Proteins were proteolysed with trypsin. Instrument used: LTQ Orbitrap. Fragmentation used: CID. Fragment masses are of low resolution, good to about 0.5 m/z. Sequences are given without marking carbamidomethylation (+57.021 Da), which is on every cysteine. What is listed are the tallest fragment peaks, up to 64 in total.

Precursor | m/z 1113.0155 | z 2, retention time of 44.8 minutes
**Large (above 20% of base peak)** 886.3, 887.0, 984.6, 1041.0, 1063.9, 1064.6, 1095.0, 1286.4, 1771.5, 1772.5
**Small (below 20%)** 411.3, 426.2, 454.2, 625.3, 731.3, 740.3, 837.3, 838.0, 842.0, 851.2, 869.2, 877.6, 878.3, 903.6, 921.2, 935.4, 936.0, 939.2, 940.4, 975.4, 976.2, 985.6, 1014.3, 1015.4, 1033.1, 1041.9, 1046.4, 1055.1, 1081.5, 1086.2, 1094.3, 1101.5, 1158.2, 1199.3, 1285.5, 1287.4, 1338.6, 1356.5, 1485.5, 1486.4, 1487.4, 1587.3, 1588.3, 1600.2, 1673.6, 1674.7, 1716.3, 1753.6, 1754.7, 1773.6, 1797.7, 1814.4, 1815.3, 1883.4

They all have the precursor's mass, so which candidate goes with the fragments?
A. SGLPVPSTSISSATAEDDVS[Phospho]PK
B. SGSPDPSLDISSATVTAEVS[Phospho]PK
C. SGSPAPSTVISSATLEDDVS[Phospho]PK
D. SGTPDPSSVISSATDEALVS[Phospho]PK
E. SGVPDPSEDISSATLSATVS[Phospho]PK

Option A: SGLPVPSTSISSATAEDDVS[Phospho]PK. The number of matched b and y ions is 22 for A, 3 for B, 9 for C, 4 for D and 4 for E.

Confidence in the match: 99%
Interpreted peaks: 1771.5 is y17, 984.6 is y19^2+, 886.3 is y17^2+, 1772.5 is y17 isotope, 1041.0 is y20^2+ or y9, 1063.9 is prec-H3PO4^2+, 1286.4 is y12, 454.2 is b5, 1486.4 is y14, 940.4 is y8, 939.2 is b10, 851.2 is y7-H2O, 426.2 is a5, 1285.5 is b14, 877.6 is y17-H2O^2+, 740.3 is y6, 975.4 is y19-H2O^2+, 869.2 is y7, 1199.3 is y11, 1487.4 is y14 isotope, 935.4 is y19-H3PO4^2+, 1753.6 is y17-H2O, 1287.4 is y12 isotope, 1014.3 is y10-H3PO4, 1673.6 is y17-H3PO4, 1485.5 is b16, 1094.3 is y10-H2O, 1356.5 is b15, 921.2 is b10-H2O, 837.3 is y17-H3PO4^2+, 625.3 is y5, 411.3 is y3, 1101.5 is y11-H3PO4, 1338.6 is b15-H2O, 1015.4 is y10-H3PO4 isotope